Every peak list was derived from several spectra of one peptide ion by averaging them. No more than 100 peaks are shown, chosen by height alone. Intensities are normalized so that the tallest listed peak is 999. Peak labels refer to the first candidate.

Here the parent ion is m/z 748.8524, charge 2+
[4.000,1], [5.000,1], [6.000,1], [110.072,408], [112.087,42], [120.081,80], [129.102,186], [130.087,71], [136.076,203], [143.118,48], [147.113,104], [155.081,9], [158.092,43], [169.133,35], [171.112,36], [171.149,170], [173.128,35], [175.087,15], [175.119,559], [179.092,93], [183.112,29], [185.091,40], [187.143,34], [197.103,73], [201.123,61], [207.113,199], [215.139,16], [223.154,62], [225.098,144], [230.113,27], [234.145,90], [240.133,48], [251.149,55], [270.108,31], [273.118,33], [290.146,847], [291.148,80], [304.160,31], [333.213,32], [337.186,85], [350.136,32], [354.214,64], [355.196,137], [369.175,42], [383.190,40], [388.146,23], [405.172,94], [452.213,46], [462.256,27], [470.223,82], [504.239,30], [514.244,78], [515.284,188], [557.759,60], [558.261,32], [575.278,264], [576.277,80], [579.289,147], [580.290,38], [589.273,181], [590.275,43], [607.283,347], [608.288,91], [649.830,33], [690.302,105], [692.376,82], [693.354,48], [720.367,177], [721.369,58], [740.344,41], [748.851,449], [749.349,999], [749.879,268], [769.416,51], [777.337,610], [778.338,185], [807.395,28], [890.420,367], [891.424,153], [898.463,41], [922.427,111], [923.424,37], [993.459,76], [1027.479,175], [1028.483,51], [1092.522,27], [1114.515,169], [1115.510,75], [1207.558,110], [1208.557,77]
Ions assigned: 290.15 y2 | 777.34 y7 | 175.12 y1 | 748.85 parent 2+ | 110.07 H immonium | 890.42 y8 | 607.28 b6 | 575.28 y5 | 778.34 y7 iso1 | 589.27 b6-H2O | 720.37 b7 | 1027.48 y9 | 1114.52 y10 | 891.42 y8 iso1 | 579.29 a6 | 225.10 internal-SH | 355.20 a4 | 922.43 b9 | 1207.56 b12 | 690.30 y6 | 405.17 y3 | 608.29 b6 iso1 | 470.22 b5 | 692.38 a7 | 291.15 y2 iso1 | 576.28 y5 iso1 | 514.24 y9 2+ | 1208.56 b12 iso1 | 993.46 b10 | 1115.51 y10 iso1 | 197.10 internal-SH-CO | 223.15 internal-HI-CO | 201.12 internal-IS | 557.76 y10 2+ | 721.37 b7 iso1 | 251.15 internal-HI | 1028.48 y9 iso1 | 143.12 internal-AV-CO | 452.21 b5-H2O | 158.09 y1-NH3 | 590.28 b6-H2O iso1 | 112.09 R-NH3 immonium | 740.34 parent-NH3 2+ | 383.19 b4 | 580.29 a6 iso1 | 923.42 b9 iso1 | 171.11 internal-AV | 173.13 internal-IS-CO | 187.14 internal-TI-CO | 273.12 y2-NH3 | 558.26 y10 2+ iso1 | 270.11 b3 | 504.24 y4 | 183.11 internal-IS-H2O | 807.40 b8 | 1092.52 b11 | 388.15 y3-NH3 | 215.14 internal-TI
Best match: Q(pyro)GTISHISDAVDDR
Est. probability: 99%
Chemical formula: C61H97N19O25 | Matched intensity: 70% | Stretches of unproven order: Q1-T3

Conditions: This one is from Escherichia coli. Precursors were fragmented using HCD.